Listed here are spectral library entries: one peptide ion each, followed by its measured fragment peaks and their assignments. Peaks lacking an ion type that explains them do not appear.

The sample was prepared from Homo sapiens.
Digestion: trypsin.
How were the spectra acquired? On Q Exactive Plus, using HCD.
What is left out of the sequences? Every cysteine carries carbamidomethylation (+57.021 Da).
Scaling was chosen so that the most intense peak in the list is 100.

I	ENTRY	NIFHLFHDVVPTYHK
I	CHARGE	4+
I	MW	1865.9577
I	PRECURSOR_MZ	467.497
- 110.071 (95) immonium H
- 120.081 (94) immonium F
- 129.102 (19) y_1-H2O
- 130.086 (15) y_1-NH3
- 136.076 (32) immonium Y
- 147.113 (23) y_1
- 200.139 (100) a_2
- 228.134 (21) b_2
- 266.161 (27) y_2-H2O
- 284.171 (35) y_2
- 285.135 (23) internal-FH
- 301.129 (23) internal-YH
- 323.171 (18) y_5^2
- 398.218 (19) internal-IFH
- 447.234 (24) y_3
- 471.235 (15) y_8-NH3^2
- 499.229 (17) internal-FHDV
- 512.753 (49) b_8^2
- 548.284 (31) y_4
- 627.324 (24) y_5-H2O
- 645.334 (82) y_5
END
Certainty: 99%